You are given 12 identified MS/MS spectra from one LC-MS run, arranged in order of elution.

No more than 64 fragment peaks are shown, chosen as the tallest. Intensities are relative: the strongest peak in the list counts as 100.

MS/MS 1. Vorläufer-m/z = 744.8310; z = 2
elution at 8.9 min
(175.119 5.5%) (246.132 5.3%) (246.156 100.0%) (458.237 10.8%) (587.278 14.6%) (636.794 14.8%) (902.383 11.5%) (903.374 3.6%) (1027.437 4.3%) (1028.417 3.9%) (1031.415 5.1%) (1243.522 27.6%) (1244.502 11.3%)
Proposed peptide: TDTSERPDEPDAR
Posterior probability: 90%
Mods: none; From protein: non-specific serine/threonine protein kinase (MXAN_7149, Q1CWG1); Residues: 2-14; Stretches of unproven order: T1-D2, T3-D8, P10-D11
Ions assigned:
175.119 y1
246.156 y2
458.237 y4
587.278 y5
636.794 y11^2+
902.383 b8

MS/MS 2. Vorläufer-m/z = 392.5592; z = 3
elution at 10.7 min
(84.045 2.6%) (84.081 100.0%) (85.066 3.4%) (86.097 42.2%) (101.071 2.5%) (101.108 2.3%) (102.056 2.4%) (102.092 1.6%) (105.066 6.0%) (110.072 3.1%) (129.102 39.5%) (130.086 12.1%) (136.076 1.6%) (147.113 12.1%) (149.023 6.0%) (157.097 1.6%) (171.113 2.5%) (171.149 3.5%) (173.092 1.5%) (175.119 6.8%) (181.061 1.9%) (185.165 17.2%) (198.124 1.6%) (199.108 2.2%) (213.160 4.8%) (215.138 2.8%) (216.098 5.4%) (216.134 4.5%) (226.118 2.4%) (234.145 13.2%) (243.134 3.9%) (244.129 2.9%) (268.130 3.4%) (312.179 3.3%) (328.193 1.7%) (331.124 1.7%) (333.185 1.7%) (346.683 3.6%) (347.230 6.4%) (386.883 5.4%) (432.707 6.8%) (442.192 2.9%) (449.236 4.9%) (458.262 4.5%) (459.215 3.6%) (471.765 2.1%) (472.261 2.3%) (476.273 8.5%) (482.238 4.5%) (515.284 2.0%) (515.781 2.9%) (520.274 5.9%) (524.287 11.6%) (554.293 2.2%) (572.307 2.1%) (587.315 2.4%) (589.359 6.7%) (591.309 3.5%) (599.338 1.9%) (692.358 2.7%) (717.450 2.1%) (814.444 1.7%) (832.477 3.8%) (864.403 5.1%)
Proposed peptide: KSQDKLELSK
Posterior probability: 99%
Mods: none; From protein: Large ribosomal subunit protein bL33A (rpmG1, Q1D7V0); Residues: 29-38; Stretches of unproven order: none
Ions assigned:
147.113 y1
234.145 y2
347.230 y3
476.273 y4
589.359 y5
717.450 y6
832.477 y7
524.287 y9^2+
216.134 b2
459.215 b4
587.315 b5
471.765 b8^2+
515.284 b9^2+
129.102 y1-H2O
130.086 y1-NH3
458.262 y4-H2O
472.261 y8-NH3^2+
198.124 b2-H2O
199.108 b2-NH3
442.192 b4-NH3
101.108 a1
386.883 parent-NH3^3+
331.124 internal-SQD
84.045 Imm-E-H2O
84.081 Imm-K-NH3
86.097 Imm-L/I
101.071 Imm-Q
102.056 Imm-E

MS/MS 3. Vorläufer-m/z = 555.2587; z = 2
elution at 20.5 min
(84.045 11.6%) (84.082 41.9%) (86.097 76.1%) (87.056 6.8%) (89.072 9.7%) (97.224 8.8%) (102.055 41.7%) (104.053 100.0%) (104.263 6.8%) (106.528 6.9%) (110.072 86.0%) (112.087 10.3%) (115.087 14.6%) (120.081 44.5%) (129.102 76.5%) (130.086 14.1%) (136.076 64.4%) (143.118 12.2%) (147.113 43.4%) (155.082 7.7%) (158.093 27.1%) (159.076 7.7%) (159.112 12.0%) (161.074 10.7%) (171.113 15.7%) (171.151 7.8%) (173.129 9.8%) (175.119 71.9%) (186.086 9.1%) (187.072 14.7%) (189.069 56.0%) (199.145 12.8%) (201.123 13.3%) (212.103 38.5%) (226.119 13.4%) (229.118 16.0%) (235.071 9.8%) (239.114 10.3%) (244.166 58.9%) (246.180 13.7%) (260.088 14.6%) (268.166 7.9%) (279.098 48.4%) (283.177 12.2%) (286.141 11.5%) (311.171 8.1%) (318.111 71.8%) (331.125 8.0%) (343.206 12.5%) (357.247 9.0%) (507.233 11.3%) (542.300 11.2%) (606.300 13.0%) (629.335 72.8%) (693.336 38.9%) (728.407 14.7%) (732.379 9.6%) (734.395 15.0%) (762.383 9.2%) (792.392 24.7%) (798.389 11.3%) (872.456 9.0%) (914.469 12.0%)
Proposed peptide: MGEVSVNAM[Oxidation]R
Posterior probability: 99%
Mods: oxidation on M9; Stretches of unproven order: M1-G2, N7-M9
Ions assigned:
175.119 y1
507.233 y4
606.300 y5
693.336 y6
792.392 y7
189.069 b2
318.111 b3
158.093 y1-NH3
542.300 y5-CH4SO
629.335 y6-CH4SO
728.407 y7-CH4SO
914.469 y9-CH4SO
161.074 a2
286.141 internal-GEV
84.045 Imm-E-H2O
87.056 Imm-N
102.055 Imm-E
104.053 Imm-M
112.087 Imm-R-NH3

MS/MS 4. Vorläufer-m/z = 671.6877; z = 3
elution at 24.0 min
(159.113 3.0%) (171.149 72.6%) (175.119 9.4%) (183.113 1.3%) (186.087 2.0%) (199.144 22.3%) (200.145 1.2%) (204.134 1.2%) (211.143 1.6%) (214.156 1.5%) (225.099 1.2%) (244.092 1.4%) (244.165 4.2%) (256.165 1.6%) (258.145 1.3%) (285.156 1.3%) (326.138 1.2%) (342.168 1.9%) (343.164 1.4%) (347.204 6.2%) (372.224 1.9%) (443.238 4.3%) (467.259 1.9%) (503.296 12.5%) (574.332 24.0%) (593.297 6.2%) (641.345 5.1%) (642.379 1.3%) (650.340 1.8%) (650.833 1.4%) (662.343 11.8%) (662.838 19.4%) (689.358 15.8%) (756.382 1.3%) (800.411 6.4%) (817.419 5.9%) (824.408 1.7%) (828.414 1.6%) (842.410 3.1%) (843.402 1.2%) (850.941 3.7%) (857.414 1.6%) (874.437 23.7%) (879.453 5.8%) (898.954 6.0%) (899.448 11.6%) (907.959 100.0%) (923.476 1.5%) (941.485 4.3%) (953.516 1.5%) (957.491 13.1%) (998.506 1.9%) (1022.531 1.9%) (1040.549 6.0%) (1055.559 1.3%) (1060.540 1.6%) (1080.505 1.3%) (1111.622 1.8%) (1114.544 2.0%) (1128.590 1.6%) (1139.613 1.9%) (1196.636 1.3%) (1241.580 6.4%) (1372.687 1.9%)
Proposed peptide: VVGGTARPGSASVGQDAGVATR
Posterior probability: 99%
Mods: none; From protein: 4-hydroxy-tetrahydrodipicolinate reductase (dapB, Q1CZV9); Residues: 29-50; Stretches of unproven order: A6-R7, P8-A11, G18-V19, A20-T21
Ions assigned:
175.119 y1
347.204 y3
503.296 y5
574.332 y6
689.358 y7
817.419 y8
874.437 y9
1060.540 y11
1372.687 y15
800.411 y17^2+
850.941 y18^2+
879.453 y19^2+
907.959 y20^2+
957.491 y21^2+
199.144 b2
256.165 b3
953.516 b11
1040.549 b12
1139.613 b13
1196.636 b14
857.414 y9-NH3
1114.544 y12-NH3
756.382 y16-NH3^2+
898.954 y20-H2O^2+
899.448 y20-NH3^2+
467.259 b6-H2O
1022.531 b12-H2O
171.149 a2
1111.622 a13
186.087 internal-GQ
244.092 internal-QD
258.145 internal-ASV
285.156 internal-VGQ
343.164 internal-DAGV

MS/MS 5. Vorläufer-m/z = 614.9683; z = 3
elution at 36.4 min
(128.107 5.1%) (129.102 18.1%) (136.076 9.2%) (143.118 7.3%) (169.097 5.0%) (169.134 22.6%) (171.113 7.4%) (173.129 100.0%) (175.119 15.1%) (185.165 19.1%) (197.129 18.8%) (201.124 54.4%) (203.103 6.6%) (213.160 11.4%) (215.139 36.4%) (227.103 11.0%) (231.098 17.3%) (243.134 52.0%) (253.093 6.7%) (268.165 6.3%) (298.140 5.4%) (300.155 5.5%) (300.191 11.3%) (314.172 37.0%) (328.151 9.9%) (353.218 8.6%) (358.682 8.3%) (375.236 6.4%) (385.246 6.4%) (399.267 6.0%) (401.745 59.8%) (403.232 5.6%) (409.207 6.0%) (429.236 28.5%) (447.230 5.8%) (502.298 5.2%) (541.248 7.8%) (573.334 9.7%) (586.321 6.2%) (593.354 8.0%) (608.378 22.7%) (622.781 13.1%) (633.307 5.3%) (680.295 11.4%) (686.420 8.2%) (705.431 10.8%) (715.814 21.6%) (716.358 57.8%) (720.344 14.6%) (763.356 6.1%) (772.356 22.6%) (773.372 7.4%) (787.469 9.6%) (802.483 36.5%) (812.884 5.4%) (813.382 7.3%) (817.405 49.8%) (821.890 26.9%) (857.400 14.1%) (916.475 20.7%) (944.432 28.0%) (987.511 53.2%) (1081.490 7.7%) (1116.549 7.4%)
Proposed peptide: TVVLADYHSHSWANSR
Posterior probability: 99%
Mods: none; From protein: Lipoprotein (MXAN_7005, Q1CWV5); Residues: 131-146; Stretches of unproven order: T1-V2, A13-S15
Ions assigned:
175.119 y1
447.230 y4
633.307 y5
720.344 y6
857.400 y7
944.432 y8
1081.490 y9
541.248 y9^2+
622.781 y10^2+
680.295 y11^2+
715.814 y12^2+
772.356 y13^2+
821.890 y14^2+
201.124 b2
300.191 b3
763.356 y13-H2O^2+
812.884 y14-H2O^2+
813.382 y14-NH3^2+
173.129 a2
300.155 internal-LAD
136.076 Imm-Y

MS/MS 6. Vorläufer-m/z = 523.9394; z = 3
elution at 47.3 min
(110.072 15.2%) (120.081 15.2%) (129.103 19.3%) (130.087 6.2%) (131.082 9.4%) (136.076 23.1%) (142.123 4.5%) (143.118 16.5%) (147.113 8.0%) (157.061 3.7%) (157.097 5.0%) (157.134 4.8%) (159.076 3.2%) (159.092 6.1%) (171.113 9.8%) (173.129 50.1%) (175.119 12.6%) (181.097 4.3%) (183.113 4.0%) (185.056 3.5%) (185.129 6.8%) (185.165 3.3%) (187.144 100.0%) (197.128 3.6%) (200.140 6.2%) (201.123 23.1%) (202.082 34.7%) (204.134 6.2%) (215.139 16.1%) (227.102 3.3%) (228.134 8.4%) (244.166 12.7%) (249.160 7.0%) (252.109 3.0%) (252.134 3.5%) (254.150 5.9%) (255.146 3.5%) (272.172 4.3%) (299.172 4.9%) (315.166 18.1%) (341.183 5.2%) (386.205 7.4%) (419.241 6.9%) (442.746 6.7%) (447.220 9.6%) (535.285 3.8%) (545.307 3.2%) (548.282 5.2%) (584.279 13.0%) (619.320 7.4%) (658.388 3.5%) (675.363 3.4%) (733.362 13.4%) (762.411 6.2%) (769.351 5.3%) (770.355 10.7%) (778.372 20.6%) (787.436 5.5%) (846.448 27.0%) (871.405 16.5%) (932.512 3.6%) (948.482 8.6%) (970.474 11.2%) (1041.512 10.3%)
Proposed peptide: TLSNLAVTWHNEGK
Posterior probability: 99%
Mods: none; From protein: Tetratricopeptide repeat protein (MXAN_4870, Q1D2U5); Residues: 462-475; Stretches of unproven order: T1-L2, S3-L5
Ions assigned:
147.113 y1
204.134 y2
447.220 y4
584.279 y5
770.355 y6
871.405 y7
970.474 y8
1041.512 y9
215.139 b2
619.320 b11^2+
129.103 y1-H2O
130.087 y1-NH3
315.166 y3-H2O
197.128 b2-H2O
187.144 a2
299.172 internal-NLA
386.205 internal-SNLA
110.072 Imm-H
159.092 Imm-W
Likely also present: TVLNAEFPR [z=2] - y1 175.119, b2 201.123, y2 272.172, y3 419.241, y4 548.282, y6 733.362, y7 846.448

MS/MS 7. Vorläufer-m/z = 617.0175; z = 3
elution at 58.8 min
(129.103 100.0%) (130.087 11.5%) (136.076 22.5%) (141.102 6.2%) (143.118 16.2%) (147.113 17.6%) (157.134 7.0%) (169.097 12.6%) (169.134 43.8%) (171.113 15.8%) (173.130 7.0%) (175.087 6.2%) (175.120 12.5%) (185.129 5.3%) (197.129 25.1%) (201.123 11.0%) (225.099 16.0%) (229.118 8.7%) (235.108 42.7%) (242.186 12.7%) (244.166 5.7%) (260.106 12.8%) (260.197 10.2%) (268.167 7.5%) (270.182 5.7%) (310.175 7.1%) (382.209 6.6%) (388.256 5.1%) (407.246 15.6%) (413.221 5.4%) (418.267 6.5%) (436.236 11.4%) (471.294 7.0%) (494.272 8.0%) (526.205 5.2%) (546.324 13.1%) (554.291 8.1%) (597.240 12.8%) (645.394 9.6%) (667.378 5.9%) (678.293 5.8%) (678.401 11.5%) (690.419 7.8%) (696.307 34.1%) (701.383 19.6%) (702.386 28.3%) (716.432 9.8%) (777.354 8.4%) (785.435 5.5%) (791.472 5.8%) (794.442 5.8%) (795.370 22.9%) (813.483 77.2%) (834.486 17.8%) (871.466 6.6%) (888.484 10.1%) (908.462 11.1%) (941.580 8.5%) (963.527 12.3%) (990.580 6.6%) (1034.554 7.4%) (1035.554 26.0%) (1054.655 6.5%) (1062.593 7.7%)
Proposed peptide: HSWDAVVLKPAVSAGALK
Posterior probability: 99%
Mods: none; From protein: ATP-grasp domain-containing protein (MXAN_0885, Q1DDX7); Residues: 152-169; Stretches of unproven order: H1-S2, W3-D4, S13-A14, G15-A16
Ions assigned:
147.113 y1
260.197 y2
388.256 y4
546.324 y6
645.394 y7
716.432 y8
813.483 y9
407.246 y9^2+
941.580 y10
471.294 y10^2+
1054.655 y11
225.099 b2
526.205 b4
597.240 b5
696.307 b6
908.462 b8
129.103 y1-H2O
130.087 y1-NH3
242.186 y2-H2O
268.167 internal-PAV
270.182 internal-AVV

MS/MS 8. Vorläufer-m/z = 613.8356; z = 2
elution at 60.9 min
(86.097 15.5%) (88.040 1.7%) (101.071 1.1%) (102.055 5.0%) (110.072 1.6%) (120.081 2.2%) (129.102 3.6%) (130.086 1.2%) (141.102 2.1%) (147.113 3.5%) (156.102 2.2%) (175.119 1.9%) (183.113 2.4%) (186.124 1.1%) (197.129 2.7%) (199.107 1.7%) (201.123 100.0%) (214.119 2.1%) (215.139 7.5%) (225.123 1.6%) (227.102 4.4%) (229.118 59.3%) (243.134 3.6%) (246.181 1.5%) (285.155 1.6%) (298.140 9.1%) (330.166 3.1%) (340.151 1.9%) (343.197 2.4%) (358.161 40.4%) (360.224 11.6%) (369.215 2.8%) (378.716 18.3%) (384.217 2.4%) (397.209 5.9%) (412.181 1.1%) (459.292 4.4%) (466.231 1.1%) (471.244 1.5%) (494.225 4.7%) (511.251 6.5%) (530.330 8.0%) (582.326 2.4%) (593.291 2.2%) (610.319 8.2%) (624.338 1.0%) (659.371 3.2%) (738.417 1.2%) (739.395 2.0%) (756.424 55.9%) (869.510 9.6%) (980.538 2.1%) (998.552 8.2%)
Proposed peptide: DIELPEAVNVK
Posterior probability: 99%
Mods: none; From protein: Adventurous gliding motility protein AglS (aglS, Q1CX96); Residues: 66-76; Stretches of unproven order: D1-I2
Ions assigned:
147.113 y1
246.181 y2
360.224 y3
459.292 y4
530.330 y5
659.371 y6
756.424 y7
378.716 y7^2+
869.510 y8
998.552 y9
229.118 b2
358.161 b3
471.244 b4
129.102 y1-H2O
130.086 y1-NH3
343.197 y3-NH3
738.417 y7-H2O
739.395 y7-NH3
980.538 y9-H2O
340.151 b3-H2O
88.040 a1
201.123 a2
330.166 a3
186.124 internal-VN-CO
199.107 internal-PE-CO
214.119 internal-VN
215.139 internal-IE-CO
225.123 internal-IE-H2O
227.102 internal-PE
243.134 internal-IE
285.155 internal-AVN
298.140 internal-PEA
397.209 internal-PEAV
511.251 internal-PEAVN
610.319 internal-PEAVNV
86.097 Imm-L/I
102.055 Imm-E

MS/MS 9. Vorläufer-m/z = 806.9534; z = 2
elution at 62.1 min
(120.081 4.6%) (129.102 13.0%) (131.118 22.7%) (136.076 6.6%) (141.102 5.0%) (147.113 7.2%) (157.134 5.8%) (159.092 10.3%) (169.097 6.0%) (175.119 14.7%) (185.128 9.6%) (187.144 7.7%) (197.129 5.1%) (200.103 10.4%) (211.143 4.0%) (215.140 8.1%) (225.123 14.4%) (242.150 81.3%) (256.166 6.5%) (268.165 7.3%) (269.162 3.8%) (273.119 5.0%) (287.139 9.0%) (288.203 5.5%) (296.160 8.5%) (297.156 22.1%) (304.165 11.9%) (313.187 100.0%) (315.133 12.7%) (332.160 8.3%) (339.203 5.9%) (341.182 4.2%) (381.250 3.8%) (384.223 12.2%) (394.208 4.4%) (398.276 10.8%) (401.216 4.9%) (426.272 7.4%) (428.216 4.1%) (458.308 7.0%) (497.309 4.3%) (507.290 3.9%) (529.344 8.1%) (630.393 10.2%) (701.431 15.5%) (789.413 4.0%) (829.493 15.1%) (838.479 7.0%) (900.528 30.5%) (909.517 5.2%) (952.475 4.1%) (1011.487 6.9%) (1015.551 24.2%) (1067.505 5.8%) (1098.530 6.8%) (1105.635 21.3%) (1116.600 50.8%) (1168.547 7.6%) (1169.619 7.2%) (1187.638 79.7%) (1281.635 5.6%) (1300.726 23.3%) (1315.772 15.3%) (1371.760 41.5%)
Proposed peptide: LQAIATDAQATAGLIR
Posterior probability: 99%
Mods: none; From protein: Non-ribosomal peptide synthase (MXAN_4601, Q1D3K4); Residues: 108-123; Stretches of unproven order: L1-Q2, G13-L14
Ions assigned:
175.119 y1
288.203 y2
458.308 y4
529.344 y5
630.393 y6
701.431 y7
829.493 y8
900.528 y9
1015.551 y10
1116.600 y11
1187.638 y12
1300.726 y13
1371.760 y14
242.150 b2
313.187 b3
426.272 b4
497.309 b5
1169.619 y12-H2O
225.123 b2-NH3
296.160 b3-NH3
398.276 a4
157.134 internal-AI-CO
185.128 internal-AI
200.103 internal-QA
256.166 internal-AIA
384.223 internal-QAIA

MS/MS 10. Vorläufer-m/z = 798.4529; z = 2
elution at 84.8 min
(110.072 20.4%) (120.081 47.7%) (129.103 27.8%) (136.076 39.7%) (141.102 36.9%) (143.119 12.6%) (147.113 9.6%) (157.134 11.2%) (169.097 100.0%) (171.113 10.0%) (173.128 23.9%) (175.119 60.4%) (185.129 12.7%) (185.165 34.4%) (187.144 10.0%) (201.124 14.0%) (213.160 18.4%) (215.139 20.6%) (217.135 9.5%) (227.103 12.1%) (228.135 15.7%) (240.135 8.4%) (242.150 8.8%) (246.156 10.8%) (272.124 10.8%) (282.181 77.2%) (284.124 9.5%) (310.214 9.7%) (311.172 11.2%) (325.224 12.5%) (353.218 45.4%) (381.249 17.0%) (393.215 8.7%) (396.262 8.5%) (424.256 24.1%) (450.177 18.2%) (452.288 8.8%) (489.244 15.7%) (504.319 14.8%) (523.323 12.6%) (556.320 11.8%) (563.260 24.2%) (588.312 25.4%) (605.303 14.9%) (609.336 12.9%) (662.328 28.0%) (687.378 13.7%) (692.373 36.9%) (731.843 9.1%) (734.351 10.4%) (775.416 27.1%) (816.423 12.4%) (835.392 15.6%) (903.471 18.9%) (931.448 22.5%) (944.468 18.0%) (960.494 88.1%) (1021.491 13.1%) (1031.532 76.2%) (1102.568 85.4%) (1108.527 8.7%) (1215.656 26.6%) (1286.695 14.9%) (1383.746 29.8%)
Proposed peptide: VLPALAAGQIVLC[Carbamidomethyl]DR
Posterior probability: 99%
Mods: carbamidomethylation on C13; Stretches of unproven order: V1-L2, C13-D14
Ions assigned:
175.119 y1
450.177 y3
563.260 y4
662.328 y5
775.416 y6
903.471 y7
960.494 y8
1031.532 y9
1102.568 y10
1215.656 y11
1286.695 y12
1383.746 y13
692.373 y13^2+
213.160 b2
310.214 b3
381.249 b4
185.165 a2
141.102 internal-PA-CO
157.134 internal-AL-CO
169.097 internal-PA
185.129 internal-AL
242.150 internal-QI
282.181 internal-LPA
353.218 internal-PALA
424.256 internal-PALAA

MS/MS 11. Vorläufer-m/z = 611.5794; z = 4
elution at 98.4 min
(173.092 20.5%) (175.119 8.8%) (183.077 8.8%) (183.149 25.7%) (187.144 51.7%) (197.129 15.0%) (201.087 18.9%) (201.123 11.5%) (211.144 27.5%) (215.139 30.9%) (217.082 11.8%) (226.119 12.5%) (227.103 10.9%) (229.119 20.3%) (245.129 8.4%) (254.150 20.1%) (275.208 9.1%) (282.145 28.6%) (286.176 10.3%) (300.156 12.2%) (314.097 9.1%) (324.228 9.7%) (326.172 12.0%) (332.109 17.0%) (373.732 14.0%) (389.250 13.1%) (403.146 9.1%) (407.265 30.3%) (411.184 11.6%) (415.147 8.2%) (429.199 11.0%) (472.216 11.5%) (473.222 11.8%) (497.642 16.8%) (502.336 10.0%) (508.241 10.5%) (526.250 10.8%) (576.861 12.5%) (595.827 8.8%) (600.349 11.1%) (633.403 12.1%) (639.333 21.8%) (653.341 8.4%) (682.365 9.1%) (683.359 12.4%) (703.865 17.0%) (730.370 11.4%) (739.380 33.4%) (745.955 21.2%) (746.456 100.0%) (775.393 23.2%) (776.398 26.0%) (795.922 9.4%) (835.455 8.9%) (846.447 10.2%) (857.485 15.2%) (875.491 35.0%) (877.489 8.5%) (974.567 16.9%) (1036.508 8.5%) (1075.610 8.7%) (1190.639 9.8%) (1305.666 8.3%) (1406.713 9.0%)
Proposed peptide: EAVEPLITLATDDTVEPFLNKK
Posterior probability: 99%
Mods: none; From protein: PBS lyase HEAT-like repeat protein (MXAN_1397, Q1DCG9); Residues: 158-179; Stretches of unproven order: E1-A2, P17-F18
Ions assigned:
275.208 y2
389.250 y3
502.336 y4
746.456 y6
373.732 y6^2+
875.491 y7
974.567 y8
1075.610 y9
1190.639 y10
595.827 y10^2+
1305.666 y11
653.341 y11^2+
1406.713 y12
703.865 y12^2+
739.380 y13^2+
795.922 y14^2+
846.447 y15^2+
201.087 b2
300.156 b3
429.199 b4
526.250 b5
639.333 b6
857.485 y7-H2O
730.370 y13-H2O^2+
183.077 b2-H2O
282.145 b3-H2O
411.184 b4-H2O
508.241 b5-H2O
835.455 b8-H2O
173.092 a2
183.149 internal-PL-CO
187.144 internal-IT-CO
197.129 internal-IT-H2O
201.123 internal-TV
211.144 internal-PL
215.139 internal-IT
217.082 internal-TD
227.103 internal-EP
229.119 internal-VE
245.129 internal-PF
286.176 internal-TLA
314.097 internal-TDD-H2O
324.228 internal-PLI
326.172 internal-VEP
332.109 internal-TDD
403.146 internal-ATDD
600.349 internal-PFLNK

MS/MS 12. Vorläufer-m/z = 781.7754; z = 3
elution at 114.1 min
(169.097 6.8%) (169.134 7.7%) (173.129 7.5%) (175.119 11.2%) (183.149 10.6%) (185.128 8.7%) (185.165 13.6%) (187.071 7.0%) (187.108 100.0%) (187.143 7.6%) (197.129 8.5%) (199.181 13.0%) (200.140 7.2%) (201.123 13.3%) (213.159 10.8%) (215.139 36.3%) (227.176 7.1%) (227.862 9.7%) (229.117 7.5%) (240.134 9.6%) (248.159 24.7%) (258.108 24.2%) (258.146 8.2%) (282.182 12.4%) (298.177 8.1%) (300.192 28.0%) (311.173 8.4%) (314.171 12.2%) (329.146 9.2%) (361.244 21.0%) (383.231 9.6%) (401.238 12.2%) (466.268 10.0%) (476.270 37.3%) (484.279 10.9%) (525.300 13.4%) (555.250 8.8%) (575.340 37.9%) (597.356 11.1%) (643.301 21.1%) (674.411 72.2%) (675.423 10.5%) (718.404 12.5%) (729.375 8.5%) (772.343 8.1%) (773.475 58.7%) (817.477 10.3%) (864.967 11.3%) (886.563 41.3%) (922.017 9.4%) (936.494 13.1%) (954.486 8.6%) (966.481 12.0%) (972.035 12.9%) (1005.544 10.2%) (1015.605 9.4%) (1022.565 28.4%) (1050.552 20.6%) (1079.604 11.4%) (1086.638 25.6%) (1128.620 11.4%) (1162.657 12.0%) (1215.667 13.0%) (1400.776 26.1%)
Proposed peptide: SVLTTLAEKGQEAELVVVDLTK
Posterior probability: 99%
Mods: none; From protein: glutathione transferase (MXAN_1427, Q1DCD9); Residues: 14-35; Stretches of unproven order: S1-V2, T5-L6, A7-K9, G10-Q11, T21-K22
Ions assigned:
248.159 y2
361.244 y3
476.270 y4
575.340 y5
674.411 y6
773.475 y7
886.563 y8
1015.605 y9
1086.638 y10
1215.667 y11
1400.776 y13
864.967 y16^2+
972.035 y18^2+
1022.565 y19^2+
187.108 b2
300.192 b3
401.238 b4
1128.620 b11
729.375 b14^2+
169.097 b2-H2O
282.182 b3-H2O
383.231 b4-H2O
484.279 b5-H2O
597.356 b6-H2O
185.128 internal-LA
185.165 internal-VL-CO
187.143 internal-LT-CO
197.129 internal-LT-H2O
201.123 internal-DL-CO
213.159 internal-VL
215.139 internal-LT
229.117 internal-DL
240.134 internal-EK-H2O
258.108 internal-QE
258.146 internal-EK
314.171 internal-LAE
329.146 internal-QEA

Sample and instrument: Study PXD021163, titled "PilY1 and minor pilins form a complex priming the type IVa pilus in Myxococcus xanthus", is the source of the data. Sampled organism(s): Myxococcus xanthus DK 1622. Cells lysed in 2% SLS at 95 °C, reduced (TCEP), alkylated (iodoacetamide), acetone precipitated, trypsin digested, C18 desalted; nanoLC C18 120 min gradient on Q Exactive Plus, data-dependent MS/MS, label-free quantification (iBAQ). Recorded for this sample: strain: DK1622 derivative. The proteins were cleaved with trypsin.